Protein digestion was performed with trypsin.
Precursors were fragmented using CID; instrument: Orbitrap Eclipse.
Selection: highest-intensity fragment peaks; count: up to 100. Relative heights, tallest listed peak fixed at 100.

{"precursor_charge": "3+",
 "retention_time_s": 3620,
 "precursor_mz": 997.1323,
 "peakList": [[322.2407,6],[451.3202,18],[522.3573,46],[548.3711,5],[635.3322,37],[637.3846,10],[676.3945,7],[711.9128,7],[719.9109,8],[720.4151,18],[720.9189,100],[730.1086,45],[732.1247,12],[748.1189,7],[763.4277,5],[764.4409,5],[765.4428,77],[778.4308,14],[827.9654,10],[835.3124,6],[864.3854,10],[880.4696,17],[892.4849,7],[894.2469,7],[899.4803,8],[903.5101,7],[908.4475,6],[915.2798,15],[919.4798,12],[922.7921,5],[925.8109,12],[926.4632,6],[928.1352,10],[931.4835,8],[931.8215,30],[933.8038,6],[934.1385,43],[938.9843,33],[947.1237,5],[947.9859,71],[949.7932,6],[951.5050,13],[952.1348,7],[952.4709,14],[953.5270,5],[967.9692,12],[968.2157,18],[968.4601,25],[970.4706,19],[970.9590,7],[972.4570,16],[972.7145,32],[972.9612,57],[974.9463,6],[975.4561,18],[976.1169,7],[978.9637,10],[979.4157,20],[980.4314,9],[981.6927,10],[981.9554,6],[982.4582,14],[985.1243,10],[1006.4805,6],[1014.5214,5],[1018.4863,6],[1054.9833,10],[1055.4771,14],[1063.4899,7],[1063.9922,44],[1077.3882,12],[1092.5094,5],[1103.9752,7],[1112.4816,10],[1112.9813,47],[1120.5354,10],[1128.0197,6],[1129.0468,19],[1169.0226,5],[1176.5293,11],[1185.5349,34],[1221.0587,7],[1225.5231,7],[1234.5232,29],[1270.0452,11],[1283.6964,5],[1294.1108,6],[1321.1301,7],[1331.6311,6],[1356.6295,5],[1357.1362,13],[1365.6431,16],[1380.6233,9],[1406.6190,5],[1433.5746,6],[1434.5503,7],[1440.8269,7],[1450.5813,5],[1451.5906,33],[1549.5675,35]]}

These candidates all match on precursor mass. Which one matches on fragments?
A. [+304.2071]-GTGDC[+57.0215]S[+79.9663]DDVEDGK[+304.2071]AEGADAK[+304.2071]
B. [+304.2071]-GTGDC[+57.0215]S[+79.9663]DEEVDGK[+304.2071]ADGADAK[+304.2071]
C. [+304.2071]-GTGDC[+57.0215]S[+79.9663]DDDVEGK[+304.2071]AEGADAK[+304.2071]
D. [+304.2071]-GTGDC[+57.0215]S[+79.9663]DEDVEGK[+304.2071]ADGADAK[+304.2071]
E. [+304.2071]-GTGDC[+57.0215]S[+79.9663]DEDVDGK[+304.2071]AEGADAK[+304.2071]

Chosen: B ([+304.2071]-GTGDC[+57.0215]S[+79.9663]DEEVDGK[+304.2071]ADGADAK[+304.2071]). The matched b and y ions number 11 for A, 20 for B, 11 for C, 17 for D and 11 for E.

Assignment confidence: 99%
Matched peaks: 720.9189 y9++; 765.4428 y5; 1112.9813 b15++; 522.3573 y2; 1063.9922 b15-H3PO4++; 635.3322 b4; 1549.5675 b11; 1185.5349 b18-H3PO4++; 1451.5906 b11-H3PO4; 1234.5232 b18++; 979.4157 b7-H3PO4; 1129.0468 y16-H3PO4++; 451.3202 y1; 880.4696 y6; 778.4308 y10++; 1055.4771 b14++; 951.5050 y7; 1077.3882 b7; 1270.0452 b19++; 827.9654 y11++; 637.3846 y3; 864.3854 b6-H3PO4; 970.9590 b13-H3PO4++; 1103.9752 b15-H2O++; 1440.8269 y9; 1225.5231 b18-H2O++; 1221.0587 b19-H3PO4++; 892.4849 y12++; 676.3945 int(DGK[+304.2071]A); 711.9128 y9-H2O++; 1434.5503 b10; 1128.0197 b17-H3PO4++; 1006.4805 b14-H3PO4++; 1092.5094 b16-H3PO4++; 1014.5214 y14++; 1169.0226 y16-H2O++